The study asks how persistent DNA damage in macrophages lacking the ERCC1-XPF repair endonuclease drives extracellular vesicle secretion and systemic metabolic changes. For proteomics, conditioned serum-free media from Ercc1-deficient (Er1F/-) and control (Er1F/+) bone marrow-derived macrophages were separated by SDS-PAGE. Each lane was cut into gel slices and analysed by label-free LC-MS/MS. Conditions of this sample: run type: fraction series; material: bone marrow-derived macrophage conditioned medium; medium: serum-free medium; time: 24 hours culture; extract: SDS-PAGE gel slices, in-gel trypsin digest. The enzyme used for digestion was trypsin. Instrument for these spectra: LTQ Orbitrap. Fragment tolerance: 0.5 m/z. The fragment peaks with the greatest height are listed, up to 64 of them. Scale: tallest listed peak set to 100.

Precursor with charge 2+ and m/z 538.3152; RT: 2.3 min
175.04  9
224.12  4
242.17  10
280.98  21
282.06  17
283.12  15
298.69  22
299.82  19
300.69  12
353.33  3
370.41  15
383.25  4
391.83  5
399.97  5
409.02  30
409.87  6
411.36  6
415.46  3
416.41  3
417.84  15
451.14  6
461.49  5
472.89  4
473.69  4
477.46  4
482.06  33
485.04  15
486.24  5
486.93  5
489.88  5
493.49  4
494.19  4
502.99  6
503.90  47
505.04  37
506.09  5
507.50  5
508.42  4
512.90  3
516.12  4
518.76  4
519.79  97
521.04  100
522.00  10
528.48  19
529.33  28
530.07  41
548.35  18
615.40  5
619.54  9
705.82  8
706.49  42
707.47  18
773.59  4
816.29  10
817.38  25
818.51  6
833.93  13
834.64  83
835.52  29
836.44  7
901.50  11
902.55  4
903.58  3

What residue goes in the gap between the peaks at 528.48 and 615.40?
gap=86.92; residue=serine (S); residue mass=87.03

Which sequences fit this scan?
IKQSASGTKR
Estimated confidence: very high

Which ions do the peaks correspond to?
y4 (461.49); y5 (548.35); y6 (619.54); y7 (706.49); y8 (834.64); y8(2+) (417.84); y9(2+) (482.06); b3 (370.41); b5 (528.48); b6 (615.40); b8 (773.59); b9 (901.50); y8-18(2+) (409.02); b3-17 (353.33); parent-18(2+) (529.33); y7 13C (707.47); y8 13C (835.52); b9 13C (902.55)